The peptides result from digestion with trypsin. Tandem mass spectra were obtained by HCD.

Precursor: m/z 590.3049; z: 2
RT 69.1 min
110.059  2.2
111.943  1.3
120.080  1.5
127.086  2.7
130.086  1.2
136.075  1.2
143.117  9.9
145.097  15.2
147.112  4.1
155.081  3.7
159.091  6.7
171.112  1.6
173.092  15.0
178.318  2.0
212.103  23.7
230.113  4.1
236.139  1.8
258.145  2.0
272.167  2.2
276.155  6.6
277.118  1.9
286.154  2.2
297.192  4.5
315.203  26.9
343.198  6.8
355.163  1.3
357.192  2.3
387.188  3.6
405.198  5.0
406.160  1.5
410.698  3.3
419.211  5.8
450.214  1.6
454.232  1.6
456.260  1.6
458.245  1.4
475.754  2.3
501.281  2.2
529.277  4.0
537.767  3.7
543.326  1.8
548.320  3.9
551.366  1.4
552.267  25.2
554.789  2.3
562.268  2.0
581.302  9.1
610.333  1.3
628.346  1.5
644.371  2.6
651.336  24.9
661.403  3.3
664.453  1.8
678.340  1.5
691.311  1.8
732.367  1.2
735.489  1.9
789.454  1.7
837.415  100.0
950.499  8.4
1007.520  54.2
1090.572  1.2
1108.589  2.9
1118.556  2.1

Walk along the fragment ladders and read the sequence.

Precursor at m/z 590.3049 and 2+, hence neutral mass 1178.595 Da.

y series, read from the C-terminus, starting from water plus a proton (19.018):
y1 147.112: +128.094 = K
y2 276.155: +129.043 = E
y3 405.198: +129.043 = E
y4 552.267: +147.069 = F
y5 651.336: +99.069 = V
y6 837.415: +186.079 = W
y7 950.499: +113.084 = L/I
y8 1007.520: +57.021 = G
Last y ion to MH+: 172.08 = a gap that fits A + T (order open)

With a proton (1.007) as the starting point, the b ladder from the N-terminus reads:
b2 173.092: +172.085 = a gap that fits A + T (order open)
b3 230.113: +57.021 = G
b4 343.198: +113.085 = L/I
b5 529.277: +186.079 = W
b6 628.346: +99.069 = V

Putting the steps together: [gap 172.085]GLWVFEEK. This is not a full sequence. Mass does not tell L from I, so L stands for either.

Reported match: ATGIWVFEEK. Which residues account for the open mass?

The gap of 172.085 is AT, calculated 172.085.
Whole peptide: calculated 1178.597 Da, measured 1178.595.

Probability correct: 0.99
Assigned peaks: 147.112 is y1, 276.155 is y2, 405.198 is y3, 552.267 is y4, 651.336 is y5, 837.415 is y6, 419.211 is y6^2, 950.499 is y7, 475.754 is y7^2, 1007.520 is y8, 554.789 is y9^2, 173.092 is b2, 230.113 is b3, 343.198 is b4, 529.277 is b5, 628.346 is b6, 130.086 is y1-NH3, 258.145 is y2-H2O, 387.188 is y3-H2O, 410.698 is y6-NH3^2, 155.081 is b2-H2O, 212.103 is b3-H2O, 610.333 is b6-H2O, 145.097 is a2, 315.203 is a4, 501.281 is a5, 581.302 is parent-H2O^2, 143.117 is int GI-CO, 171.112 is int GI, 277.118 is int FE, 286.154 is int WV, 357.192 is int GIW, 406.160 is int FEE, 456.260 is int GIWV, 562.268 is int WVFE, 120.080 is immonium F, 159.091 is immonium W